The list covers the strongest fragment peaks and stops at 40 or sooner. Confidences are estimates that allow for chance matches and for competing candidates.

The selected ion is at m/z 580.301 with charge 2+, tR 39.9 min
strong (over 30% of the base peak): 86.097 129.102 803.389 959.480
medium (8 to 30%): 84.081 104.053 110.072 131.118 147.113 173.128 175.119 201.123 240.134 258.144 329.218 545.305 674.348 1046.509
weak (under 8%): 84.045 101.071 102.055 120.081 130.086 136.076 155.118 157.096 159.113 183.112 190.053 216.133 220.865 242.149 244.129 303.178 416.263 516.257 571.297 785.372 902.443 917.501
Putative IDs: {"LSGVEEELQR": "99%"}
Mods: none; Molecular formula: C48H82N14O19; Calculated mass: 1158.5881 Da; Intensity explained: 78%; Bond coverage: 9 of 9; Source protein: Spindle assembly abnormal protein 6 homolog (SASS6, Q6UVJ0); Residues: 282-291; Taxon: Homo sapiens; Order not shown by the fragments: none
Fragment ions:
| m/z | ion |
|---|---|
| 84.05 | imm(E-H2O) |
| 86.10 | imm(L/I) |
| 101.07 | imm(Q) |
| 102.06 | imm(E) |
| 129.10 | internal-GV-CO |
| 157.10 | internal-GV |
| 173.13 | a2 |
| 175.12 | y1 |
| 183.11 | b2-H2O |
| 201.12 | b2 |
| 240.13 | b3-H2O |
| 242.15 | internal-LQ |
| 244.13 | internal-SGV |
| 258.14 | b3 |
| 303.18 | y2 |
| 416.26 | y3 |
| 545.31 | y4 |
| 571.30 | precursor-H2O++ |
| 674.35 | y5 |
| 785.37 | y6-H2O |
| 803.39 | y6 |
| 959.48 | y8 |
| 1046.51 | y9 |

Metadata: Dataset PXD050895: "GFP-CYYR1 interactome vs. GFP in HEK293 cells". The origin of the sample is Homo sapiens. Experimental condition: strain: HEK293; material: cell lysate; extract: GFP-Trap affinity pull-down. Proteins were proteolysed with trypsin. Spectra from Q Exactive HF-X, fragmentation method HCD.